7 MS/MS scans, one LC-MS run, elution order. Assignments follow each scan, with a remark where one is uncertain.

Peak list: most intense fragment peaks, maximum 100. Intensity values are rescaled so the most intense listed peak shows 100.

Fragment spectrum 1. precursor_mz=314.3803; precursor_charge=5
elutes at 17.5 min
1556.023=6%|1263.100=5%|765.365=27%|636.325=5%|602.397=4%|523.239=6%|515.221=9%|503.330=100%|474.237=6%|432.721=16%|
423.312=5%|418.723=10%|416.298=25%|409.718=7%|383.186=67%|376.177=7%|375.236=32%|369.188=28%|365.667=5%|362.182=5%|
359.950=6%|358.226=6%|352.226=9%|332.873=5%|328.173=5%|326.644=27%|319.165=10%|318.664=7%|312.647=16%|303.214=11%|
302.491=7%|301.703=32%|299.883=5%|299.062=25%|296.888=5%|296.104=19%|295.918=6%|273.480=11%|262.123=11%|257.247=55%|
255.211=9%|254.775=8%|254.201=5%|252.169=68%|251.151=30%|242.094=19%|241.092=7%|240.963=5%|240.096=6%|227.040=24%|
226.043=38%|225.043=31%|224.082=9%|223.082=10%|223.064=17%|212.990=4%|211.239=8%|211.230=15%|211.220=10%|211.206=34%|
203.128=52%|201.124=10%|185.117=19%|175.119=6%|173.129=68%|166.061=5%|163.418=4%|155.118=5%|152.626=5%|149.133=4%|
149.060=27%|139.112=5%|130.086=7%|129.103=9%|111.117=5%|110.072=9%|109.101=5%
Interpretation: LHNRDEVTVSLRK picked at isotope +1
How sure: 99%
Close rivals: none found
Elemental formula: C66H115N23O21
Calculated mass: 1565.8638 Da
Species: Cupriavidus necator
Observed mass: 1566.865 Da (M+1 peak)
Order not fixed by the main ion series: L1-H2, N3-D5, R12-K13
Peak annotations: 110.072 [Imm-H]; 129.103 [y1-H2O+]; 130.086 [y1-NH3+]; 251.151 [b2+]; 252.169 [y4++]; 301.703 [y5++]; 303.214 [y2+]; 318.664 [b5++]; 319.165 [b5++ isotope]; 352.226 [y6++]; 383.186 [b6++]; 416.298 [y3+]; 432.721 [b7++]; 474.237 [b8-H2O++]; 503.330 [y4+]; 515.221 [int. NRDE]; 523.239 [int. HNRD]; 602.397 [y5+]; 636.325 [b5+]; 765.365 [b6+]

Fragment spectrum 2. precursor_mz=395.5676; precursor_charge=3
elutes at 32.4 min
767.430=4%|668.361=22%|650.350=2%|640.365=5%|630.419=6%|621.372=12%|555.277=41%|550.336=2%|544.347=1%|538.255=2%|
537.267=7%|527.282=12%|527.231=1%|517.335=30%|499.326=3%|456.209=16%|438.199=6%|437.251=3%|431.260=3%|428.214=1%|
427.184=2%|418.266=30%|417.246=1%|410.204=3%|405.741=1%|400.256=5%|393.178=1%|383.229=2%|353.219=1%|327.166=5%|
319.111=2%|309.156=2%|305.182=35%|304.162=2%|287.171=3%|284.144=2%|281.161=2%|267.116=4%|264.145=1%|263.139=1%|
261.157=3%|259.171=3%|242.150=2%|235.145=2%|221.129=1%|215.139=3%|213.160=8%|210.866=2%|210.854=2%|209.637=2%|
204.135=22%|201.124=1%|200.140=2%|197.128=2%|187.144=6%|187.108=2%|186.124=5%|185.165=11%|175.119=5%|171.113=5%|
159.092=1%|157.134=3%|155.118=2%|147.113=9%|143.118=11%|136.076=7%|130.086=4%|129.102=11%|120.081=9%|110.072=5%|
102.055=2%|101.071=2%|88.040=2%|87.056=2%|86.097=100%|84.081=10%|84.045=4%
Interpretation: (+26)-KGDEVIVLTGK
How sure: 90%
Close rivals: none found
Calculated mass: 1183.6812 Da
Species: Cupriavidus necator
Observed mass: 1183.681 Da
Order not fixed by the main ion series: G2-D3
Peak annotations: 84.045 [Imm-E-H2O]; 84.081 [Imm-K-NH3]; 86.097 [Imm-L/I]; 88.040 [Imm-D]; 102.055 [Imm-E]; 129.102 [y1-H2O+]; 130.086 [y1-NH3+]; 147.113 [y1+]; 155.118 [b1+]; 185.165 [int. VI-CO]; 186.124 [y2-H2O+]; 187.108 [y2-NH3+]; 187.144 [int. LT-CO]; 197.128 [int. LT-H2O]; 201.124 [y4-NH3++]; 204.135 [y2+]; 209.637 [y4++]; 213.160 [int. VI]; 215.139 [int. LT]; 259.171 [y5++]; 287.171 [y3-H2O+]; 305.182 [y3+]; 309.156 [b3-H2O+]; 327.166 [b3+]; 400.256 [y4-H2O+]; 418.266 [y4+]; 428.214 [a4+]; 438.199 [b4-H2O+]; 456.209 [b4+]; 499.326 [y5-H2O+]; 517.335 [y5+]; 527.282 [a5+]; 537.267 [b5-H2O+]; 538.255 [b5-NH3+]; 555.277 [b5+]; 630.419 [y6+]; 640.365 [a6+]; 650.350 [b6-H2O+]; 668.361 [b6+]; 767.430 [b7+]

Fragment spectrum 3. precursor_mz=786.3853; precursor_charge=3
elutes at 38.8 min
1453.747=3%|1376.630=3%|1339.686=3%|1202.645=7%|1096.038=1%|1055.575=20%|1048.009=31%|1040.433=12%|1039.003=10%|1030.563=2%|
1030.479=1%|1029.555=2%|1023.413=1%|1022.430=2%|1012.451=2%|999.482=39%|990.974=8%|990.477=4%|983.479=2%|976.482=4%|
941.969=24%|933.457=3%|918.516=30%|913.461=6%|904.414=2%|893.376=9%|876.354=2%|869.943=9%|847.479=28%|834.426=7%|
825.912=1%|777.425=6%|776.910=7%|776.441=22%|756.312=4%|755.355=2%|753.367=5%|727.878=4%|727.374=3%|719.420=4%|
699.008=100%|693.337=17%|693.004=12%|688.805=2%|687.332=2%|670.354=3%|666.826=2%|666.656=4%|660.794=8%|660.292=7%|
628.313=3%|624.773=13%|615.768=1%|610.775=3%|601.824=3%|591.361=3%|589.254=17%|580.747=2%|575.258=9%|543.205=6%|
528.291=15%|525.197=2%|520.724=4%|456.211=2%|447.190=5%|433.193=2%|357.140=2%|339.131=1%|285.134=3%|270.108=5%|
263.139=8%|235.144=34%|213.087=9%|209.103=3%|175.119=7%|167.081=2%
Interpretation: VYPN(deam)GSADVNHFHAAGGAGFVIR
How sure: 90%
Close rivals: none found
Elemental formula: C106H153N31O31
Calculated mass: 2356.1349 Da
Species: Cupriavidus necator
Observed mass: 2356.134 Da
Order not fixed by the main ion series: G17-A18, G19-I22
Peak annotations: 175.119 [y1+]; 209.103 [int. HA]; 213.087 [int. PN(deam)]; 235.144 [a2+]; 263.139 [b2+]; 270.108 [int. PN(deam)G]; 285.134 [int. HF]; 357.140 [int. PN(deam)GS]; 528.291 [y11++]; 543.205 [int. PN(deam)GSAD]; 591.361 [y5+]; 601.824 [y12++]; 666.656 [y20+++]; 670.354 [y13++]; 699.008 [y21+++]; 719.420 [y7+]; 727.374 [y14++]; 727.878 [y14++ isotope]; 753.367 [y22+++]; 776.441 [y8+]; 776.910 [y15++]; 825.912 [y16-NH3++]; 834.426 [y16++]; 847.479 [y9+]; 869.943 [y17++]; 913.461 [y18++]; 918.516 [y10+]; 933.457 [y19-NH3++]; 941.969 [y19++]; 990.477 [y20-H2O++]; 990.974 [y20-NH3++]; 999.482 [y20++]; 1039.003 [y21-H2O++]; 1048.009 [y21++]; 1055.575 [y11+]; 1202.645 [y12+]; 1453.747 [y14+]

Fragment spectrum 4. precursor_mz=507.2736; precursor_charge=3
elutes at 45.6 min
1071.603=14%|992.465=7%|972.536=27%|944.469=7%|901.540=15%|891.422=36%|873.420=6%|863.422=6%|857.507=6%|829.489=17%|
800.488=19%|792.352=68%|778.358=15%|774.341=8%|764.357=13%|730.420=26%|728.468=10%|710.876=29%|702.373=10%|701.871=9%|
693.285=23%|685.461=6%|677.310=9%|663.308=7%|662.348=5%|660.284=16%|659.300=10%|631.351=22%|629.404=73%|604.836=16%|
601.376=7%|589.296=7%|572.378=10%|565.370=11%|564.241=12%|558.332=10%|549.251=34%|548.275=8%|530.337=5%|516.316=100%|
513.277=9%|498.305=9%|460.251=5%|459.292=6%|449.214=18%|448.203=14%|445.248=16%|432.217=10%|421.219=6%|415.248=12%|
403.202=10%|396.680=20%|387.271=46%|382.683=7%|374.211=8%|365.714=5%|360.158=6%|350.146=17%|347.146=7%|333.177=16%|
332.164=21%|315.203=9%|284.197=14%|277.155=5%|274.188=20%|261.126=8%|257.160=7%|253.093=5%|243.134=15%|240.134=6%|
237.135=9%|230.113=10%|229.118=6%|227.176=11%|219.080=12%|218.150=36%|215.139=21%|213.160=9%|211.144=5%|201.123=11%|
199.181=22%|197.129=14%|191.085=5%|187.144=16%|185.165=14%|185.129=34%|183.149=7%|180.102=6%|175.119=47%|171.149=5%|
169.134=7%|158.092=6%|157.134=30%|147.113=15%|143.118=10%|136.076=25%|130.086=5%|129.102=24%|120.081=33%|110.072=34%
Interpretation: VPN(deam)HVDEVLEIVR
How sure: 99%
Close rivals: none found
Elemental formula: C67H110N18O22
Calculated mass: 1518.8042 Da
Species: Cupriavidus necator
Observed mass: 1518.799 Da
Order not fixed by the main ion series: none
Peak annotations: 110.072 [Imm-H]; 158.092 [y1-NH3+]; 169.134 [a2+]; 175.119 [y1+]; 185.165 [int. VL-CO]; 197.129 [b2+]; 201.123 [int. EV-CO]; 213.160 [int. VL]; 215.139 [int. LE-CO]; 229.118 [int. EV]; 237.135 [int. HV]; 243.134 [int. LE]; 253.093 [int. N(deam)H]; 257.160 [y2-NH3+]; 274.188 [y2+]; 315.203 [y5++]; 350.146 [int. PN(deam)H]; 387.271 [y3+]; 396.680 [b7++]; 421.219 [a4+]; 449.214 [b4+]; 498.305 [y4-H2O+]; 516.316 [y4+]; 564.241 [int. PN(deam)HVD]; 604.836 [y10++]; 629.404 [y5+]; 662.348 [y11++]; 663.308 [b6+]; 693.285 [int. PN(deam)HVDE]; 701.871 [y12-H2O++]; 702.373 [y12-H2O++ isotope]; 710.876 [y12++]; 728.468 [y6+]; 764.357 [a7+]; 774.341 [b7-H2O+]; 792.352 [b7+]; 857.507 [y7+]; 863.422 [a8+]; 891.422 [b8+]; 972.536 [y8+]; 1071.603 [y9+]

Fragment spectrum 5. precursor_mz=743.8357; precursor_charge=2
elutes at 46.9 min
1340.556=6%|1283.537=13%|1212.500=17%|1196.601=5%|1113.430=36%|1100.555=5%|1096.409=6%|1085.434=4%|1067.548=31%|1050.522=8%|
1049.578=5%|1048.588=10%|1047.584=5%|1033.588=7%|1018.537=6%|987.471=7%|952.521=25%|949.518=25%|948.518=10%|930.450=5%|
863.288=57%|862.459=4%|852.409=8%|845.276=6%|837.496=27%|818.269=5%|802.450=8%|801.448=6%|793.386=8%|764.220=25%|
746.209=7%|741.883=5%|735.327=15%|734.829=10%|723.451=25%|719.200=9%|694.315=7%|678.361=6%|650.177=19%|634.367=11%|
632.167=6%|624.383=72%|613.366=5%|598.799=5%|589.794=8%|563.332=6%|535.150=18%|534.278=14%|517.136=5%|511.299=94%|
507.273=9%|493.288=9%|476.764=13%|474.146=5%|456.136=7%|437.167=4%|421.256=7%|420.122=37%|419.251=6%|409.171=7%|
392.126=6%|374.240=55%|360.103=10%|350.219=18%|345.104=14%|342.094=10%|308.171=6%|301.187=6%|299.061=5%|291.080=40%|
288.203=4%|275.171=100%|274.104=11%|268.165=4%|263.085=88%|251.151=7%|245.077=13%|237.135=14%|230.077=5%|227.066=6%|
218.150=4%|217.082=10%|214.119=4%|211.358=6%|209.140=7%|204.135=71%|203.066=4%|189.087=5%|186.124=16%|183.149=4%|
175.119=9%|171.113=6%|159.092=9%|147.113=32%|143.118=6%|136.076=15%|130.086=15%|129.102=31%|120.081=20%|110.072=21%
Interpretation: C(pyrocam)FEDDNVIHVAGK
How sure: 75%
Close rivals: none found
Observed mass: 1485.657 Da
Peak annotations: 110.072 [Imm-H]; 120.081 [Imm-F]; 129.102 [y1-H2O+]; 130.086 [y1-NH3+]; 143.118 [int. VA-CO]; 147.113 [y1+]; 171.113 [int. VA]; 186.124 [y2-H2O+]; 204.135 [y2+]; 209.140 [int. HV-CO]; 214.119 [int. NV]; 217.082 [int. ED-CO]; 227.066 [int. ED-H2O]; 230.077 [int. DN]; 237.135 [int. HV]; 245.077 [int. ED]; 251.151 [int. IH]; 263.085 [a2+]; 275.171 [y3+]; 291.080 [b2+]; 308.171 [int. HVA]; 342.094 [int. EDD-H2O]; 345.104 [int. DDN]; 350.219 [int. VIH]; 360.103 [int. EDD]; 374.240 [y4+]; 392.126 [a3+]; 419.251 [y8++]; 420.122 [b3+]; 421.256 [int. IHVA]; 474.146 [int. EDDN]; 476.764 [y9++]; 511.299 [y5+]; 517.136 [b4-H2O+]; 534.278 [y10++]; 535.150 [b4+]; 589.794 [y11-H2O++]; 598.799 [y11++]; 624.383 [y6+]; 632.167 [b5-H2O+]; 650.177 [b5+]; 723.451 [y7+]; 734.829 [precursor-H2O++]; 735.327 [precursor-NH3++]; 746.209 [b6-H2O+]; 764.220 [b6+]; 837.496 [y8+]; 845.276 [b7-H2O+]; 863.288 [b7+]; 952.521 [y9+]; 1050.522 [y10-NH3+]; 1067.548 [y10+]; 1085.434 [a9+]; 1096.409 [b9-NH3+]; 1113.430 [b9+]; 1196.601 [y11+]; 1212.500 [b10+]; 1283.537 [b11+]; 1340.556 [b12+]

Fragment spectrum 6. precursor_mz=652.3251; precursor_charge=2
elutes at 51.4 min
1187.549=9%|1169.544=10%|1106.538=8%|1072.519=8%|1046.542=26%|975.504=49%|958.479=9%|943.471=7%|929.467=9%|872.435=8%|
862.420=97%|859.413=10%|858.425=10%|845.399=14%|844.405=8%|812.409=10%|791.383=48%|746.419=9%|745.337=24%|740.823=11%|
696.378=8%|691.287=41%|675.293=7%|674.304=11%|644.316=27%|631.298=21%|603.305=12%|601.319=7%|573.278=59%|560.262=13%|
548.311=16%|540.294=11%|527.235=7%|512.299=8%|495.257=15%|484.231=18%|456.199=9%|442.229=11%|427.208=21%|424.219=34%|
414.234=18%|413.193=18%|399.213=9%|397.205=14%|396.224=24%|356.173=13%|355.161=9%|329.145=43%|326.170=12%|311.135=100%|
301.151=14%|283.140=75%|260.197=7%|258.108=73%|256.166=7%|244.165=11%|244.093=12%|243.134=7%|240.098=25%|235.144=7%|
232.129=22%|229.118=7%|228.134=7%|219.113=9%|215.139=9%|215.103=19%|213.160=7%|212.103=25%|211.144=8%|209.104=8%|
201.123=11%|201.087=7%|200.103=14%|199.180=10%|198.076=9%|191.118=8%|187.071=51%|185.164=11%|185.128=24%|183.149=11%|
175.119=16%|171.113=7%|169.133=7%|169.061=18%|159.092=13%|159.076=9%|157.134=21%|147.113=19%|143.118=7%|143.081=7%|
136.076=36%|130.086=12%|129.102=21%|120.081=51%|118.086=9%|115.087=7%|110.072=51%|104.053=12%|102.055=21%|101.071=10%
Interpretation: EGAALAFAHGFNV
How sure: 99%
Close rivals: none found
Elemental formula: C60H86N16O17
Calculated mass: 1302.6357 Da
Species: Cupriavidus necator
Observed mass: 1302.636 Da
Order not fixed by the main ion series: E1-G2, H9-F11
Peak annotations: 102.055 [a1+]; 110.072 [Imm-H]; 115.087 [int. AA-CO]; 118.086 [y1+]; 120.081 [Imm-F]; 143.081 [int. AA]; 157.134 [int. AL-CO]; 159.076 [a2+]; 169.061 [b2-H2O+]; 185.128 [int. AL]; 187.071 [b2+]; 191.118 [int. AF-CO]; 200.103 [int. GAA]; 209.104 [int. AH]; 215.103 [y2-NH3+]; 219.113 [int. AF]; 232.129 [y2+]; 240.098 [b3-H2O+]; 256.166 [int. AAL]; 258.108 [b3+]; 301.151 [a4+]; 311.135 [b4-H2O+]; 329.145 [b4+]; 356.173 [int. FAH]; 413.193 [int. FAHG]; 414.234 [a5+]; 424.219 [b5-H2O+]; 427.208 [int. AFAH]; 442.229 [b5+]; 456.199 [int. HGFN]; 495.257 [b6-H2O+]; 573.278 [y5+]; 644.316 [y6+]; 791.383 [y7+]; 845.399 [y8-NH3+]; 862.420 [y8+]; 958.479 [y9-NH3+]; 975.504 [y9+]; 1046.542 [y10+]; 1072.519 [b11+]; 1169.544 [b12-NH3+]

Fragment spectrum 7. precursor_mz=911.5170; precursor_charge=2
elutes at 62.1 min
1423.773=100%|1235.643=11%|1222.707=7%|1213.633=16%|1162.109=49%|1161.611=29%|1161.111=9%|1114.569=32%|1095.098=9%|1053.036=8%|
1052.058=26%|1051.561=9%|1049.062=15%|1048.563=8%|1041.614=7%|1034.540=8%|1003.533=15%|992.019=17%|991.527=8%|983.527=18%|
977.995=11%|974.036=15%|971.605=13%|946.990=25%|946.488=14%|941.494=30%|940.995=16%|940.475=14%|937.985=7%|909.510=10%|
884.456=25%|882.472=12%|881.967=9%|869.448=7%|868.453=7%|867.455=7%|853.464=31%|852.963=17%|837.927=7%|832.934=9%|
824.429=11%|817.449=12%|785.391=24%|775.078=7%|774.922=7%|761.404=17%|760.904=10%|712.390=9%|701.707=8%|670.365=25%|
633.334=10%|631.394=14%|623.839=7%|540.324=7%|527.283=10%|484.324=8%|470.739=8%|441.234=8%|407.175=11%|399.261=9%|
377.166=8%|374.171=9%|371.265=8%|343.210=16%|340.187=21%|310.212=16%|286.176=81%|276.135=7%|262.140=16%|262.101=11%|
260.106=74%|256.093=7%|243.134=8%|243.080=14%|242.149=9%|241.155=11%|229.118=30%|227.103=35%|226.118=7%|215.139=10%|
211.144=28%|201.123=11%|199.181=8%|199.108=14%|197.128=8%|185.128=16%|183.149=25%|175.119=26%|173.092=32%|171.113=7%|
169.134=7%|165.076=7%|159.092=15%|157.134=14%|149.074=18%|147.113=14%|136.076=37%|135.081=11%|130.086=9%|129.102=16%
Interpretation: TALIPLVMVVN(deam)NNVPAR
How sure: 95%
Close rivals: none found
Elemental formula: C81H140N22O23S
Calculated mass: 1821.0182 Da
Species: Cupriavidus necator
Observed mass: 1821.019 Da
Order not fixed by the main ion series: T1-A2, P5-L6, N12-V14, P15-A16
Peak annotations: 173.092 [b2+]; 175.119 [y1+]; 286.176 [b3+]; 310.212 [int. PLV]; 343.210 [y3+]; 371.265 [a4+]; 399.261 [b4+]; 540.324 [int. PLVMV]; 670.365 [y6+]; 712.390 [y13++]; 785.391 [y7+]; 884.456 [y8+]; 983.527 [y9+]; 1114.569 [y10+]; 1213.633 [y11+]; 1423.773 [y13+]

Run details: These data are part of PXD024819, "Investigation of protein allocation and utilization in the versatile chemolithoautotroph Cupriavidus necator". The sample is from Cupriavidus necator H16. Experimental condition: strain: H16 (DSM 428); genome: GCA_000009285.2; material: whole cells; setting: chemostat steady state; medium: minimal medium, ammonium limitation (fructose carbon source); dilution rate: 0.20 per hour. Peptides were produced with trypsin as the protease. The measurements used Q Exactive HF as the mass spectrometer and HCD for fragmentation.